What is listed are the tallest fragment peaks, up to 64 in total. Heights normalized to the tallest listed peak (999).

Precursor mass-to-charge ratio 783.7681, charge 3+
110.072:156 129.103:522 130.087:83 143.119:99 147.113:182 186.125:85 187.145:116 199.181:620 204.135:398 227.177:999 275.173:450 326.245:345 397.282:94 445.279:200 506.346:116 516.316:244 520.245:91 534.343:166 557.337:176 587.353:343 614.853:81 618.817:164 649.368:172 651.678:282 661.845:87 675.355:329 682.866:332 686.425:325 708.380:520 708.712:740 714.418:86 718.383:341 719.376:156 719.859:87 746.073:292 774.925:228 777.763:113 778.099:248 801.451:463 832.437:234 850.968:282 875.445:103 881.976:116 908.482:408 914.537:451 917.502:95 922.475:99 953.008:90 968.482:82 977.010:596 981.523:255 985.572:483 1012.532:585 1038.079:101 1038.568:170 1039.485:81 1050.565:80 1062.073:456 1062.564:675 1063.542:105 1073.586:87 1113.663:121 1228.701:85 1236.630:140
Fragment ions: 147.11 y1+ +K, 204.14 y2+ +G, 275.17 y3+ +A, 445.28 y5+ +GI, 516.32 y6+ +A, 587.35 y7+ +A, 686.43 y8+ +V, 801.45 y9+ +D, 914.54 y10+ +L, 985.57 y11+ +A, 1113.66 y12+ +K, 557.34 y12++, 1228.70 y13+ +D, 614.85 y13++, 714.42 y15++ +KA, 850.97 y18++ +GSE, 908.48 y19++ +D, 977.01 y20++ +H, 1012.53 y21++ +A, 675.36 y21+++, 1062.07 y22++ +V, 708.38 y22+++, 746.07 y23+++ +L, 227.18 b2+ +IL, 326.25 b3+ +V, 397.28 b4+ +A, 534.34 b5+ +H, 649.37 b6+ +D, 922.48 b9+ +GSE, 1050.57 b10+ +K, 1236.63 b12+ +AD, 618.82 b12++, 682.87 b13++ +K, 718.38 b14++ +A, 774.93 b15++ +L, 832.44 b16++ +D, 881.98 b17++ +V, 917.50 b18++ +A, 953.01 b19++ +A, 981.52 b20++ +G, 1073.59 b22++ +IA, 129.10 y1-H2O+, 130.09 y1-NH3+, 186.13 y2-H2O+, 199.18 a2+, 506.35 a5+, 777.76 prec-H2O+++, 778.10 prec-NH3+++, 110.07 imm H, 708.71 y22+++ M+1
Call: ILVAHDGSEKADKALDVAAGIAGK, 99%
Modifications: none; Chemical formula: C102H173N29O34; Precursor mass error: +5.3 ppm; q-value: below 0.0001; From protein: Universal stress protein (C3Y92_05335, A0A4P6HIP6); Precursor neutral mass: 2348.282 Da

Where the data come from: Experimental condition: material: cells; genotype: wild type; treatment: electron donor: methanol; dose: 20 mM; medium: sulfate basal medium with cobalt and vitamin B12; time: mid-exponential phase. Enzymatic digestion was performed using trypsin. Instrument: Orbitrap Exploris 480, HCD.